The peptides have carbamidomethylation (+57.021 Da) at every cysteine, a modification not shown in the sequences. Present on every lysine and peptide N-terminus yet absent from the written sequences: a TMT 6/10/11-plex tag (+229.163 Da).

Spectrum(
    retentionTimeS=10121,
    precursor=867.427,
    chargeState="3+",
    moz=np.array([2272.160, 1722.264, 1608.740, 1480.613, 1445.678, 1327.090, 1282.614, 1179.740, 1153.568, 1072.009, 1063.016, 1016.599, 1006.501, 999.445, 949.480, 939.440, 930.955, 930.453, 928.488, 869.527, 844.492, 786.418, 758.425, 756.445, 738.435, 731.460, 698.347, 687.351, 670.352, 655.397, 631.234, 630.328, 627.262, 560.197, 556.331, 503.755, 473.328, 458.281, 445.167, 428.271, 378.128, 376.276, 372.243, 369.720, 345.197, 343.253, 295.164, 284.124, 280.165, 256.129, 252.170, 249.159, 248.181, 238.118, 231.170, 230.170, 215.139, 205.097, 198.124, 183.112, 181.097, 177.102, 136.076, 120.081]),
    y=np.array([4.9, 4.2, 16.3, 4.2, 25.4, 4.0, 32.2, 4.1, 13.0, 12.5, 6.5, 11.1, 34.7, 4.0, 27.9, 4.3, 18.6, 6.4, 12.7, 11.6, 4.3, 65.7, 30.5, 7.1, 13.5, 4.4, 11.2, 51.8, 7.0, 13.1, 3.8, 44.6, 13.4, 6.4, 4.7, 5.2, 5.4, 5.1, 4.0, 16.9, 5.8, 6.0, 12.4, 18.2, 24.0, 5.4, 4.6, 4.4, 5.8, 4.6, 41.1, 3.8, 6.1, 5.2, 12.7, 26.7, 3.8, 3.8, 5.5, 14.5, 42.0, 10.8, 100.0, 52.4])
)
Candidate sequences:
- DLGDGVYGFEYYPMVP(ox)GTYIV 65%
- DLGDGVYGFEYYPM(ox)VPGTYIV 20%
Organism: Homo sapiens
Ions assigned for the leading candidate:
120.081 imm(F)
136.076 imm(Y)
177.102 int(GF-CO)
205.097 int(GF)
230.170 cleaved tag
231.170 y2
345.197 b1
458.281 b2
630.328 b4
687.351 b5
758.425 a6
786.418 b6
949.480 b7
1006.501 b8
1153.568 b9
1282.614 b10
1445.678 b11
1608.740 b12

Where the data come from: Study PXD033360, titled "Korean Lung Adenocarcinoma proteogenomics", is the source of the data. In terms of species, the sample is from Homo sapiens. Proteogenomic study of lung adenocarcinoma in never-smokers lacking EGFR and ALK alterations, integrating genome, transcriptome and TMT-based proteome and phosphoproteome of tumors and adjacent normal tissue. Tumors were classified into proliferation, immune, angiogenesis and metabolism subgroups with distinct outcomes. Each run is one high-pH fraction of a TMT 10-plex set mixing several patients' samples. Sample details: material: lung tissue; clinical group: never-smoker lung adenocarcinoma without EGFR or ALK alteration; extract: tryptic peptides, high-pH reversed-phase fraction, global proteome; fraction: 12. The protease used was trypsin. Tandem mass spectra were obtained on Q Exactive by means of HCD fragmentation.